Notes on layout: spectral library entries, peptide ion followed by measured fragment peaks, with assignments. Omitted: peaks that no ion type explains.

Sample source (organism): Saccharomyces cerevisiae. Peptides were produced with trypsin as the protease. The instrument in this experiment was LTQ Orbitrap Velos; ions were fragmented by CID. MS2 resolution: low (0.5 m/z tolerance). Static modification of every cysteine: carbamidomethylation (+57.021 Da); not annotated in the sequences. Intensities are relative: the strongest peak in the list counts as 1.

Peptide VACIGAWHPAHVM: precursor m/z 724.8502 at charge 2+
331.25 0.36 <b3>
386.31 0.15 <y3>
457.37 0.15 <y4>
544.39 0.13 <a6>
554.33 1.00 <y5>
555.36 0.18 <y5 M+1>
572.39 0.12 <b6>
601.01 0.70 <b11++>
639.99 0.32 <y11++>
650.37 0.34 <b12++>
673.43 0.18 <y6-H2O>
675.54 0.17 <y12++>
691.46 0.33 <y6>
692.36 0.10 <y6 M+1>
758.49 0.12 <b7>
867.58 0.15 <a8>
877.53 0.41 <y7>
878.56 0.20 <y7 M+1>
895.53 0.73 <b8>
896.53 0.18 <b8 M+1>
948.56 0.20 <y8>
1005.59 0.95 <y9>
1006.58 0.32 <y9 M+1>
1118.71 0.20 <y10>
1119.67 0.13 <y10 M+1>
How sure: 0.99